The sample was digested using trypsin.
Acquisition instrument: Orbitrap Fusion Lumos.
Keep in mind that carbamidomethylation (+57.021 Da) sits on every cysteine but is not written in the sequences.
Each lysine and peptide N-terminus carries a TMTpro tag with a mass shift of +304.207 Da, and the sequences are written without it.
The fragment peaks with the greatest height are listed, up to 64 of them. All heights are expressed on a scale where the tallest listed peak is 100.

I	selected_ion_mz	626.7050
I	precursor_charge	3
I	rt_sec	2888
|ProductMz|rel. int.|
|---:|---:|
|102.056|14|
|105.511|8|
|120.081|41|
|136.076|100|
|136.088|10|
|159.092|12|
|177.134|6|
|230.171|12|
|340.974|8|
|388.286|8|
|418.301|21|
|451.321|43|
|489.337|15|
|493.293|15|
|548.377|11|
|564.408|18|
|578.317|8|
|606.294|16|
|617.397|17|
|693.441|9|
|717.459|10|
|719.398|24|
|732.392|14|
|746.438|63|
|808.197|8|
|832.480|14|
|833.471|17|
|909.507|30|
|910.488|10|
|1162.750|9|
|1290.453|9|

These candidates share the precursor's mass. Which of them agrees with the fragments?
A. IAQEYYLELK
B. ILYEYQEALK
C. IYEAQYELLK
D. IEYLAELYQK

Option A, IAQEYYLELK. Matches (b and y ions) = 8 for A, 3 for B, 4 for C and 2 for D.

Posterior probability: 0.99
Annotated peaks: {"y1": 451.321, "y2": 564.408, "y3": 693.441, "b1": 418.301, "b2": 489.337, "b3": 617.397, "b4": 746.438, "b5": 909.507, "Imm-E": 102.056, "Imm-Y": 136.076}